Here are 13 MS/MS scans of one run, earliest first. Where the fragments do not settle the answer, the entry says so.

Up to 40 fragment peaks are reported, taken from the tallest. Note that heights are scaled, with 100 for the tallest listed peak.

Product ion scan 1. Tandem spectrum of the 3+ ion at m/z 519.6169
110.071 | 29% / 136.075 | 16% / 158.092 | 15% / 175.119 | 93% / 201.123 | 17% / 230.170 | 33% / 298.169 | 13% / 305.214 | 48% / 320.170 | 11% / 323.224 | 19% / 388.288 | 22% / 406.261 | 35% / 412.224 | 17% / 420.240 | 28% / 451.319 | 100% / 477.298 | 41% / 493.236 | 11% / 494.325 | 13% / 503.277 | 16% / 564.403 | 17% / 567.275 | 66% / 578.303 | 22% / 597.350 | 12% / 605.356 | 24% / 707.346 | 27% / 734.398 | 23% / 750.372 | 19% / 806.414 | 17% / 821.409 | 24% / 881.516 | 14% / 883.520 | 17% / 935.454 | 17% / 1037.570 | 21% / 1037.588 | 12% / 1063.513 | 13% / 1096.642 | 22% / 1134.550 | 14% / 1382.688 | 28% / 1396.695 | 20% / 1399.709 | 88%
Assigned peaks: -
Hits: no reliable match

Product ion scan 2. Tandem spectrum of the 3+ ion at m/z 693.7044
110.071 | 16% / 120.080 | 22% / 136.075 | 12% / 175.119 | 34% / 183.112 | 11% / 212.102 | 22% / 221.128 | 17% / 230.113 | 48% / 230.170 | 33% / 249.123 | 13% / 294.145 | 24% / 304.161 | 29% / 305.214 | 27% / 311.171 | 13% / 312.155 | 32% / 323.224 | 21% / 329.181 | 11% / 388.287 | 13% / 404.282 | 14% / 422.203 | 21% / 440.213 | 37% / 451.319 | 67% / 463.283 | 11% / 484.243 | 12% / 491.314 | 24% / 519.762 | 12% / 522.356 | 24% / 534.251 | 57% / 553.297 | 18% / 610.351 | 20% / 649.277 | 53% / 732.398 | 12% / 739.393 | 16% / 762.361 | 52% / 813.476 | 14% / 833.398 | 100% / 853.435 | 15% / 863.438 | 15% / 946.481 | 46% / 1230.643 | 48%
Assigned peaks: 175.12 y1, 732.40 y7, 863.44 y8, 404.28 b1, 491.31 b2, 305.21 tag ion
Hits:
1) (tmtpro)-VSPQDANSLMANGTLTR	65%
2) anything else	35%

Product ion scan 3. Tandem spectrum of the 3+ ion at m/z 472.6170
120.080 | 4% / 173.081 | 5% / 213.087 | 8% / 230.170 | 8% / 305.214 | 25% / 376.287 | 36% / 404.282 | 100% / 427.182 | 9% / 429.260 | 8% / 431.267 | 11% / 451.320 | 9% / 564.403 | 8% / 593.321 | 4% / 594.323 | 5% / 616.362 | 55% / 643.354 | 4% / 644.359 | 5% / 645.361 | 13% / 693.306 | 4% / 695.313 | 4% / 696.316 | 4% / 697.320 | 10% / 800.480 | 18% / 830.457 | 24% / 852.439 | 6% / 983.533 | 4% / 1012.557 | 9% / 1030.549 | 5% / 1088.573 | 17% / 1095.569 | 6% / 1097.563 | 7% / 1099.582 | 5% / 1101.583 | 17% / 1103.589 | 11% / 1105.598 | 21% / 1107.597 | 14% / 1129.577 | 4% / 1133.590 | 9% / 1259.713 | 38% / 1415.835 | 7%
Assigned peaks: 451.32 y1, 564.40 y2, 800.48 y4, 1012.56 y6, 404.28 b1, 616.36 b3, 852.44 b5, 376.29 a1, 1415.84 precursor, 213.09 PD internal, 305.21 tag ion
Hits:
1) (tmtpro)-VPDVDIK(tmtpro) with a sodium ion in place of a proton (+21.982 Da) (unlocalised)	90%

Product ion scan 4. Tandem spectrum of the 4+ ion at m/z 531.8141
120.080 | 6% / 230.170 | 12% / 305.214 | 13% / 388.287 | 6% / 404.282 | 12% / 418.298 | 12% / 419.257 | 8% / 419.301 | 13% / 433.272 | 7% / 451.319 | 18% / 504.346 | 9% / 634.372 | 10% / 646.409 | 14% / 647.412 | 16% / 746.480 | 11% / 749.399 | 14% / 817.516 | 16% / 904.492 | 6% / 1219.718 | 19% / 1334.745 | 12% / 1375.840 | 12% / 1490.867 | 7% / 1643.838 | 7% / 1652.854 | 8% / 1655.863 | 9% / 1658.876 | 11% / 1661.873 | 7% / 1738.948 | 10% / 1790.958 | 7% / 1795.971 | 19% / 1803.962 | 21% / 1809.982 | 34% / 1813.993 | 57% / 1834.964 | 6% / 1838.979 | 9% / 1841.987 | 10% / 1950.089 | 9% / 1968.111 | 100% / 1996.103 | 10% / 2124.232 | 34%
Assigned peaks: 451.32 y1, 1375.84 y6, 1490.87 y7, 634.37 b3, 749.40 b4, 2124.23 precursor, 305.21 tag ion
Hits:
1) (tmtpro)-TIDDLEDK(tmtpro)LK(tmtpro) with a sodium ion in place of a proton (+21.982 Da); the site is not settled	40%
2) anything else	60%

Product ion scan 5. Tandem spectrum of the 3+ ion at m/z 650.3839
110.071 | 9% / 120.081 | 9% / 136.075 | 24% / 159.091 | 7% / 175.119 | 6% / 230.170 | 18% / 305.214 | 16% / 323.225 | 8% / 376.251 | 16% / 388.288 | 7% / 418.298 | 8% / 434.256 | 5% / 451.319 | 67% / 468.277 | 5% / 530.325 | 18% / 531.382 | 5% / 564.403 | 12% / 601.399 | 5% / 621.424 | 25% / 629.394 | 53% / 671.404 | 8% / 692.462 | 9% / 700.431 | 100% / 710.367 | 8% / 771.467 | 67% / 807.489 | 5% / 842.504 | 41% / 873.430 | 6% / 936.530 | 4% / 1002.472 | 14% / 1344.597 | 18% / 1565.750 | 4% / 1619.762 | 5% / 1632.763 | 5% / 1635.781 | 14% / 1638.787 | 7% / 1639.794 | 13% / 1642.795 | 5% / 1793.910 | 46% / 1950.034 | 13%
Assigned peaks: 451.32 y1, 564.40 y2, 621.42 y3, 692.46 y4, 807.49 y5, 936.53 y6, 376.25 b1, 530.33 b3, 629.39 b4, 700.43 b5, 771.47 b6, 842.50 b7, 601.40 a4, 305.21 tag ion
Hits:
1) (tmtpro)-APGVAAAVAEDAGLK(tmtpro) picked at isotope +1	99%
Explained intensity: 62%
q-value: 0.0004
Order not fixed by the main ion series: P2-G3, V8-A9

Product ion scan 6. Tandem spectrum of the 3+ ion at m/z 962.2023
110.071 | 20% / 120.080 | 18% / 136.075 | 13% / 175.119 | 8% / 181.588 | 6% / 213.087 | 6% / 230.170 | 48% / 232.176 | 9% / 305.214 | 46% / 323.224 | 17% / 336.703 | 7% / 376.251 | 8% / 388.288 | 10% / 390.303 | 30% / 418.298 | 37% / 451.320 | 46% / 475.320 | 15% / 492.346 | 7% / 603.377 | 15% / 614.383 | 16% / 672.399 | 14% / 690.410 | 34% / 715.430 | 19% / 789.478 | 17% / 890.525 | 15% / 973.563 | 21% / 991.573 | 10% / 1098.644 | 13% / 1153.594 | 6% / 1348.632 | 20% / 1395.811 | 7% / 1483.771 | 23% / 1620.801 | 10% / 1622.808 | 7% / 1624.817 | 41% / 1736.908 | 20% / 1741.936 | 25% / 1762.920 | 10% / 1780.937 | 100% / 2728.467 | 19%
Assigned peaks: 451.32 y1, 614.38 y2, 715.43 y3, 1483.77 y10, 1780.94 y13, 418.30 b1, 475.32 b2, 603.38 b3, 690.41 b4, 789.48 b5, 890.53 b6, 991.57 b7, 1762.92 y13-H2O, 672.40 b4-H2O, 973.56 b7-H2O, 390.30 a1, 120.08 imm(F), 136.08 imm(Y), 305.21 tag ion
Hits:
1) (tmtpro)-LGQSVTTIPTVGFNVETVTYK(tmtpro) plus a sodium ion in place of a proton (+21.982 Da), site not determined	90%

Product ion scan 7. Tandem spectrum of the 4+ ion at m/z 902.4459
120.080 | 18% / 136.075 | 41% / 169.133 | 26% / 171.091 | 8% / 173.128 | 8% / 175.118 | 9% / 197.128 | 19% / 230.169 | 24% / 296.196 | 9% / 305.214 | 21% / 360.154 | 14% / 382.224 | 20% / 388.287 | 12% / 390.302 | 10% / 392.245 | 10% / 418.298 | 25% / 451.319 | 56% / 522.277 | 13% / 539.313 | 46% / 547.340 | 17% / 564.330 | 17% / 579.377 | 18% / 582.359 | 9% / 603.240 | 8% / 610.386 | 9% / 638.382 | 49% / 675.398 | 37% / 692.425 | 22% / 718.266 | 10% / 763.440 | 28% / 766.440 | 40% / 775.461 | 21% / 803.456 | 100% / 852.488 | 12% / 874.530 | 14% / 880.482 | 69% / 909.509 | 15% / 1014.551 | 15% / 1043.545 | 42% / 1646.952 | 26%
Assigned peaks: 451.32 y1, 582.36 y2, 564.33 b3, 120.08 imm(F), 136.08 imm(Y), 305.21 tag ion
Hits:
1) (tmtpro)-TASPDGYDC(cam)YFDNVGGEFSNAVILQMK(tmtpro)	55%
2) anything else	45%

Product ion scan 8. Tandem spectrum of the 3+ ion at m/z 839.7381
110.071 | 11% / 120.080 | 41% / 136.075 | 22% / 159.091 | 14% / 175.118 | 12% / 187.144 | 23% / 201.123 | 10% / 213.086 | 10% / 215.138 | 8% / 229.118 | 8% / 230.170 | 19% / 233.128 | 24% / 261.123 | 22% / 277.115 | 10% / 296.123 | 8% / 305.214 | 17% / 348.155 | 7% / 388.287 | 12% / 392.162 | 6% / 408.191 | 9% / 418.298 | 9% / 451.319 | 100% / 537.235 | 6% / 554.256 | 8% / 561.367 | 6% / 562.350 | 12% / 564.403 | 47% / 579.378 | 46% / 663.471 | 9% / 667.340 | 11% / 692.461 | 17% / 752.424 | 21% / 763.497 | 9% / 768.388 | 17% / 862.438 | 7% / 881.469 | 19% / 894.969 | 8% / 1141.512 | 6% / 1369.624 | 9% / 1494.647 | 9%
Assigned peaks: 451.32 y1, 579.38 y2, 692.46 y3, 763.50 y4, 561.37 y2-H2O, 562.35 y2-NH3, 894.97 y12-NH3^2, 348.16 FEA internal, 392.16 MPY internal, 408.19 PYF internal, 537.24 PYFE internal, 120.08 imm(F), 136.08 imm(Y), 305.21 tag ion
Hits:
1) MSNYDTDLFMPYFEAIQK(tmtpro)	60%
2) anything else	40%

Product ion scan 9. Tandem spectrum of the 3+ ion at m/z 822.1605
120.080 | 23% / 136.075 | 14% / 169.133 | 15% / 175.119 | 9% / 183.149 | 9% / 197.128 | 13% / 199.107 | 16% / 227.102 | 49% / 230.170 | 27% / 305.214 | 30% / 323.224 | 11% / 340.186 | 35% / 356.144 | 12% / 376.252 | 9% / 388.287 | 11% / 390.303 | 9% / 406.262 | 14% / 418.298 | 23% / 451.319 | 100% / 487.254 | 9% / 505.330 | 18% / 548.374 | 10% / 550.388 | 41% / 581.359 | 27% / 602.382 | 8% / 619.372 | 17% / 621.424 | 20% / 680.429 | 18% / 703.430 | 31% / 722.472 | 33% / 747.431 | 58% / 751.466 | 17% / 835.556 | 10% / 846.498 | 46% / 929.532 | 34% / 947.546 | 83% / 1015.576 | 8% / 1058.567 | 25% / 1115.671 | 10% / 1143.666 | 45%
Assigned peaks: 451.32 y1, 550.39 y2, 621.42 y3, 722.47 y4, 835.56 y5, 406.26 b1, 505.33 b2, 619.37 b3, 747.43 b4, 846.50 b5, 947.55 b6, 1143.67 b8, 929.53 b6-H2O, 1115.67 a8, 169.13 PV-CO internal, 197.13 PV internal, 199.11 TP internal, 227.10 PE internal, 340.19 PEL internal, 487.25 PELF internal, 120.08 imm(F), 305.21 tag ion
Hits:
1) (tmtpro)-TVNQVTPVPELFLTAVK(tmtpro)	99%
Explained intensity: 72%
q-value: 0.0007
Order not fixed by the main ion series: P7-V8, P9-F12

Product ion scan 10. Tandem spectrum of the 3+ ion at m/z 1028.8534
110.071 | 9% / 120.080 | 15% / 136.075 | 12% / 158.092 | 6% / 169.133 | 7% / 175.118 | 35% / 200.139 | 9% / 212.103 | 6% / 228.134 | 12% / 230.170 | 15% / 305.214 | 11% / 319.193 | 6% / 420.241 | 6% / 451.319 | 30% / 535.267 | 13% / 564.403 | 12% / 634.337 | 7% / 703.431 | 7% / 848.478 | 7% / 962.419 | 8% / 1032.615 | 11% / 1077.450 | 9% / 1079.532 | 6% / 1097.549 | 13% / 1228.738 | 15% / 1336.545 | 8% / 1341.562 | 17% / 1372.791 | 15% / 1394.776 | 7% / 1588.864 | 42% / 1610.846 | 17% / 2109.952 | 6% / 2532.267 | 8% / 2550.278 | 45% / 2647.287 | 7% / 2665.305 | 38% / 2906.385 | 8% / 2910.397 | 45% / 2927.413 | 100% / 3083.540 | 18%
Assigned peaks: 175.12 y1, 1032.62 y9, 1228.74 y11, 1372.79 y13, 1588.86 y15, 2550.28 y23, 2665.31 y24, 420.24 b1, 535.27 b2, 634.34 b3, 1097.55 b7, 2109.95 b17, 158.09 y1-NH3, 2532.27 y23-H2O, 2647.29 y24-H2O, 1079.53 b7-H2O, 200.14 VQ-CO internal, 228.13 VQ internal, 120.08 imm(F), 136.08 imm(Y), 305.21 tag ion
Hits:
1) (tmtpro)-DDVTQFSYVDSEGSPVGVVQLTFLR, carrying a sodium ion in place of a proton (+21.982 Da) at an undetermined site	40%
2) anything else	60%

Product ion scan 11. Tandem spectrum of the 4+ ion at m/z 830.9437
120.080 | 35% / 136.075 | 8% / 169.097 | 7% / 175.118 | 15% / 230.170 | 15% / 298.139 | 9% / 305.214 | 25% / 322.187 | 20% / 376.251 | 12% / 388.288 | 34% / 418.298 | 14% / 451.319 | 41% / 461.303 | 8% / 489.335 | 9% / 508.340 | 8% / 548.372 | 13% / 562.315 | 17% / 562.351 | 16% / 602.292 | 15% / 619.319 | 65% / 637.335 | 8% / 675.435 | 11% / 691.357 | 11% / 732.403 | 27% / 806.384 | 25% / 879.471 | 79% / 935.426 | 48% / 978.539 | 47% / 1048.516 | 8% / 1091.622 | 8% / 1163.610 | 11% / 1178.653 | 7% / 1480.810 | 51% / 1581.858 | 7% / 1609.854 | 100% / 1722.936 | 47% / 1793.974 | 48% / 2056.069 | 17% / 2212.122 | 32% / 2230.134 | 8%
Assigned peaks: 175.12 y1, 322.19 y2, 619.32 y5, 732.40 y6, 879.47 y7, 978.54 y8, 1091.62 y9, 1178.65 y10, 376.25 b1, 562.32 b3, 691.36 b4, 806.38 b5, 935.43 b6, 1048.52 b7, 1480.81 b8, 1609.85 b9, 1722.94 b10, 1793.97 b11, 2056.07 b13, 2230.13 b15, 602.29 y5-NH3, 2212.12 b15-H2O, 1581.86 a9, 169.10 PA internal, 298.14 PAE internal, 562.35 K(tmtpro)E internal, 675.44 ELK(tmtpro) internal, 120.08 imm(F), 305.21 tag ion
Hits:
1) (tmtpro)-AADEDELK(tmtpro)EIAFDSSLVFIPAEFR	99%
Explained intensity: 83%
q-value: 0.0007
Order not fixed by the main ion series: A2-D3, F12-D13, P20-E22

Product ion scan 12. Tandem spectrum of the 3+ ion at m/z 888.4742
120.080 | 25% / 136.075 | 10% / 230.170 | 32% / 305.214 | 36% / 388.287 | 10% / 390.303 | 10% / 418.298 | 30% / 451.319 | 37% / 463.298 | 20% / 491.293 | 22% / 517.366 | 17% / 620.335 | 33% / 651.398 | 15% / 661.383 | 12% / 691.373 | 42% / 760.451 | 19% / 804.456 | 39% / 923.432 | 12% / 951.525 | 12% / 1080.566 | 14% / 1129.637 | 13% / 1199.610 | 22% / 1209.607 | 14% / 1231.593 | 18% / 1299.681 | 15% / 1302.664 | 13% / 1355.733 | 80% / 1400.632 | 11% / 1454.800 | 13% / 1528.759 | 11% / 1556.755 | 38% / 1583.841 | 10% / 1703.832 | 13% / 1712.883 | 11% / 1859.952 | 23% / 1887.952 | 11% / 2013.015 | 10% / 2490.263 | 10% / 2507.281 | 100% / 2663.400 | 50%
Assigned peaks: 451.32 y1, 651.40 y3, 1355.73 y9, 1454.80 y10, 1583.84 y11, 1712.88 y12, 1859.95 y13, 491.29 b1, 620.34 b2, 691.37 b3, 804.46 b4, 951.53 b5, 1080.57 b6, 1209.61 b7, 1556.76 b10, 2013.02 b14, 463.30 a1, 1528.76 a10, 2663.40 precursor, 120.08 imm(F), 305.21 tag ion
Hits:
1) (tmtpro)-WEALFEEVPELLTEAEK(tmtpro) with a sodium ion in place of a proton (+21.982 Da); the site is not settled	90%

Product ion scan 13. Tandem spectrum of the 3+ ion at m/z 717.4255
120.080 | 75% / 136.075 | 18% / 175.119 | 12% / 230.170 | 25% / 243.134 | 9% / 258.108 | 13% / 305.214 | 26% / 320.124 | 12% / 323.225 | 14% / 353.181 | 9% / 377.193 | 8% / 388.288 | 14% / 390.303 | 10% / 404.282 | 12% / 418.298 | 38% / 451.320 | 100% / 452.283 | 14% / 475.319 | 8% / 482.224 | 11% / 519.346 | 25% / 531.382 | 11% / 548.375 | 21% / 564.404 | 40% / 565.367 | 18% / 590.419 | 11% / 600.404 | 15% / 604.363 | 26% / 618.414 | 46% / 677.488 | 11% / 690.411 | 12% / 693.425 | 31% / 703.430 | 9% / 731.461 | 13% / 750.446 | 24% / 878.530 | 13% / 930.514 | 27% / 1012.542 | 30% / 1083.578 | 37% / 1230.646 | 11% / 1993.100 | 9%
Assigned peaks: 451.32 y1, 564.40 y2, 677.49 y3, 452.28 b1, 565.37 b2, 693.43 b3, 750.45 b4, 1012.54 b6, 1083.58 b7, 1230.65 b8, 243.13 LE internal, 320.12 GFD internal, 120.08 imm(F), 305.21 tag ion
Hits:
1) (tmtpro)-FLQGFDAFLELLK(tmtpro) picked at isotope +1	99%
Explained intensity: 51%
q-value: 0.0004
Order not fixed by the main ion series: F5-D6, L9-E10

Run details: Sample species: Mus musculus. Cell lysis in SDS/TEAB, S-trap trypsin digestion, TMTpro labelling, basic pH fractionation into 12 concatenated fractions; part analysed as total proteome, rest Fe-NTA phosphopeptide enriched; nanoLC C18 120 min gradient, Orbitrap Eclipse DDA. Recorded for this sample: material: chondrocytes; extract: total protein (unenriched); fraction: 03. Cleaved with trypsin.